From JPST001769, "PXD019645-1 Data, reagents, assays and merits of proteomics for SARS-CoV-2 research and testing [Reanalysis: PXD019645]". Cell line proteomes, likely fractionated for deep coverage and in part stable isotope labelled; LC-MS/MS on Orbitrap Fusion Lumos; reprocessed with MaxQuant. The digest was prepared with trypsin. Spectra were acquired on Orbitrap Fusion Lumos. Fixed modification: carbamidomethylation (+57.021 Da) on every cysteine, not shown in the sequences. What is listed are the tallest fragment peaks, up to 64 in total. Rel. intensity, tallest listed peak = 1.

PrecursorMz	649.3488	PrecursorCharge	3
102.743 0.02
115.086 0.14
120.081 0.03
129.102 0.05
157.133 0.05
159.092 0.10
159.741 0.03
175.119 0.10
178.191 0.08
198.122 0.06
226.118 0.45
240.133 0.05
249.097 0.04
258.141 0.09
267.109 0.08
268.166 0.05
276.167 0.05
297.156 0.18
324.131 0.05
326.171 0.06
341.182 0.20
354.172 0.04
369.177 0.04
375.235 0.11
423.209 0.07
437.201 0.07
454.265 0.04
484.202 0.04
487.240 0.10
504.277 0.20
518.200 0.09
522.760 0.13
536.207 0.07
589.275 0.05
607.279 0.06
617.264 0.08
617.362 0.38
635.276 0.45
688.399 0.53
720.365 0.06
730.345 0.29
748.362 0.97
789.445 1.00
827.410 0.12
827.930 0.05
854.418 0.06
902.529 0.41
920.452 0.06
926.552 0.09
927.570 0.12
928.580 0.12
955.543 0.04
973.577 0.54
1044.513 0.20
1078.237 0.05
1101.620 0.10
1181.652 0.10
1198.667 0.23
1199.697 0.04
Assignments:
789.45: y7
748.36: b7
973.58: y9
688.40: y6
635.28: b6
226.12: internal PQ
902.53: y8
617.36: y5
730.35: b7-H2O
1198.67: y11
504.28: y4
1044.51: b10
297.16: internal PQA
522.76: b10^2
827.41: b8-H2O
375.24: y3
1101.62: y10
487.24: b9^2
1181.65: y11-NH3
175.12: y1
518.20: b5-H2O
267.11: b2
617.26: b6-H2O
536.21: b5
423.21: b8^2
198.12: internal PQ-CO
607.28: a6
720.37: a7
276.17: y2
324.13: b3
249.10: b2-H2O
955.54: y9-H2O
369.18: internal GPDV
First choice: EHGPDVLPQALTALEVTR
Certainty: very high
PTMs: none | Formula: C85H140N24O28 | Precursor error: -1.2 ppm